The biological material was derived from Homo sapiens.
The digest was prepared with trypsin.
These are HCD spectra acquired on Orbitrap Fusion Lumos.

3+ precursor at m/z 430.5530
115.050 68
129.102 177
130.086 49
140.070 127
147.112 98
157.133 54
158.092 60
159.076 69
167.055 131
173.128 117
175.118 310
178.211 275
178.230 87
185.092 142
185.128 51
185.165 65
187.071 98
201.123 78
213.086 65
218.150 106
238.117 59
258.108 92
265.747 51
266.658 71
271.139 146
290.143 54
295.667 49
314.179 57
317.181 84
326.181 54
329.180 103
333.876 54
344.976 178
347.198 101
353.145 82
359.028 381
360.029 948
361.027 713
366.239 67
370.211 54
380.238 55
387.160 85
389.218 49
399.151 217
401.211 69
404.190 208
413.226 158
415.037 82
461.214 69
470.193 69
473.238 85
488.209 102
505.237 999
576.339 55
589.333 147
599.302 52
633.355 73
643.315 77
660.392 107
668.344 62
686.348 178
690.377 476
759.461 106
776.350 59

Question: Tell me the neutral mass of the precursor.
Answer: Evaluating 3 × (m/z − 1.00728) gives 1288.637 Da.

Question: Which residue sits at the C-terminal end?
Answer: R (arginine).

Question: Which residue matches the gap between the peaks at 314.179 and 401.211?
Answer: For a gap of 87.032, the match is serine (S), with residue mass 87.032.

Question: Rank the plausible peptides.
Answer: AK(+114.04)SLDGVTNDR, probability 99%

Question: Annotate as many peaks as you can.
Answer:
y1-NH3: 158.09
y1: 175.12
y2: 290.14
b2: 314.18
y3-NH3: 387.16
b3: 401.21
y3: 404.19
y4-NH3: 488.21
y4: 505.24
y6-H2O: 643.32
b6-H2O: 668.34
b6: 686.35
y7: 776.35

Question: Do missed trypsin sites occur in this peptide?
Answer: None were missed.

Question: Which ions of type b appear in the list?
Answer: b2, b3 and b6.